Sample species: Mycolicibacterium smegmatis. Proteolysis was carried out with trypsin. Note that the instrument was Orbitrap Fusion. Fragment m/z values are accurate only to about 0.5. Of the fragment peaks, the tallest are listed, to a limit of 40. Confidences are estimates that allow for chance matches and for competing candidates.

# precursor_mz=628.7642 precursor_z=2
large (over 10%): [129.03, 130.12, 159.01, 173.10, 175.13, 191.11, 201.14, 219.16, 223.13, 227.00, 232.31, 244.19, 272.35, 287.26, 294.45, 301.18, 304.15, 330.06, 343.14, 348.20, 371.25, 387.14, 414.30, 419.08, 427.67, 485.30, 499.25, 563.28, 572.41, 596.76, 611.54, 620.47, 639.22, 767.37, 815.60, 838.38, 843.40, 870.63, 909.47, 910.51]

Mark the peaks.
y1 175.13, y5 639.22, y6 767.37, y7 838.38, y8 909.47, b2 201.14, b3 348.20, b4 419.08, b3-18 330.06, a2 173.10, y8 M+1 910.51

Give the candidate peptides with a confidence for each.
AEM(ox)AAQSDFDR - 99%

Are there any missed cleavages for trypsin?
None were missed.

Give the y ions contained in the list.
y1, y5, y6, y7 and y8.

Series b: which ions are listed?
b2, b3 and b4.

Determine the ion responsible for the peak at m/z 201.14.
m/z 201.14 is assigned as b2, that is, the first 2 residues (AE), charge 1+.